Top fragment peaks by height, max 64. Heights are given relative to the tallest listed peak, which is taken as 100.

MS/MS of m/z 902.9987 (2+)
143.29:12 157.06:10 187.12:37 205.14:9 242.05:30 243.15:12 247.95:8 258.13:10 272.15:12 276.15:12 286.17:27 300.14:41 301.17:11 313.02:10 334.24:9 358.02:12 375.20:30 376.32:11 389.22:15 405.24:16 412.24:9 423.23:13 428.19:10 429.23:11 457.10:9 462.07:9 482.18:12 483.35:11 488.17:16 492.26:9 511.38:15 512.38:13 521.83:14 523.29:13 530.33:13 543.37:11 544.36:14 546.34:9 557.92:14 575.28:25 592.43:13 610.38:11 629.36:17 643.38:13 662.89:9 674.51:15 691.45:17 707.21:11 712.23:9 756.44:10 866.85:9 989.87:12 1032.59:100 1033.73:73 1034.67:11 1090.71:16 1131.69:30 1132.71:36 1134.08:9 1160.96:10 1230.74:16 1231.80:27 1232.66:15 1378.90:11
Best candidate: GELQFVVPSQVVVEFK (firm, 98%)
Modifications: none
Matched intensity: 38%
Protein match: Large ribosomal subunit protein uL6 (rplF, A9W4S5)
Position in protein: 31-46
Taxon: Methylorubrum extorquens
Measured neutral mass: 1803.983 Da
Order not shown by the fragments: G1-E2, P8-V13, E14-K16
What each peak is:
187.12: b2
272.15: a3
276.15: y2-H2O
300.14: b3
405.24: y3-H2O
423.23: y3
428.19: b4
575.28: b5
674.51: b6
756.44: b7-NH3
1032.59: y9
1033.73: y9 isotope
1131.69: y10
1230.74: y11

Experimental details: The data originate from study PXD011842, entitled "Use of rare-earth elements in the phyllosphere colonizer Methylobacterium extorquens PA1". The origin of the sample is Methylorubrum extorquens PA1. Experimental condition: strain: PA1; material: bacterial cells. Cleaved with trypsin. Acquisition: HCD on Orbitrap Fusion. Fragment tolerance: 0.5 m/z.